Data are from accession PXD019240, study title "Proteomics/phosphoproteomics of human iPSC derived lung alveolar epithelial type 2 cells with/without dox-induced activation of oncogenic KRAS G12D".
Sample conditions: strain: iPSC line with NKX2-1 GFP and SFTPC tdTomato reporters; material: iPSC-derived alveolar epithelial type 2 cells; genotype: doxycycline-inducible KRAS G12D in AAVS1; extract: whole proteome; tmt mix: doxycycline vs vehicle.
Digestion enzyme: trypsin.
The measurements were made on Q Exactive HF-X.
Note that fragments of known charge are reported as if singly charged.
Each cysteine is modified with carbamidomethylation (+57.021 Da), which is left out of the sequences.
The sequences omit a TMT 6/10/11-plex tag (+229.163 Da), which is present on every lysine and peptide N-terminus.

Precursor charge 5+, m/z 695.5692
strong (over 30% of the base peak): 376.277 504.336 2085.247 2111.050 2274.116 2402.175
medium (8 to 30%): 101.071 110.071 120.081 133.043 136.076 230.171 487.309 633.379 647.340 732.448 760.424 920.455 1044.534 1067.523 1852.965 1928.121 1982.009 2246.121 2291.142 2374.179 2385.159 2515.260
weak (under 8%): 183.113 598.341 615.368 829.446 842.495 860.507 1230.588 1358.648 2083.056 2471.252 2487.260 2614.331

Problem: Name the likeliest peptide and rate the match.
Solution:
#1 TGVCICFYQHKEEYQLVQVEQK (confidence 99%)

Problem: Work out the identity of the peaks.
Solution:
immonium Q	101.071
immonium H	110.071
immonium F	120.081
immonium C(cam)	133.043
immonium Y	136.076
whole tag	230.171
y1	376.277
b3	487.309
y2	504.336
y3-H2O	615.368
y3	633.379
b4	647.340
y4	732.448
b5	760.424
y5-H2O	842.495
y5	860.507
b6	920.455
b7	1067.523
b8	1230.588
b9	1358.648
b11	1852.965
b12	1982.009
a13	2083.056
b13	2111.050
a14	2246.121
b14	2274.116
a15	2374.179
b15-NH3	2385.159
b15	2402.175
a16	2487.260
b16	2515.260
b17	2614.331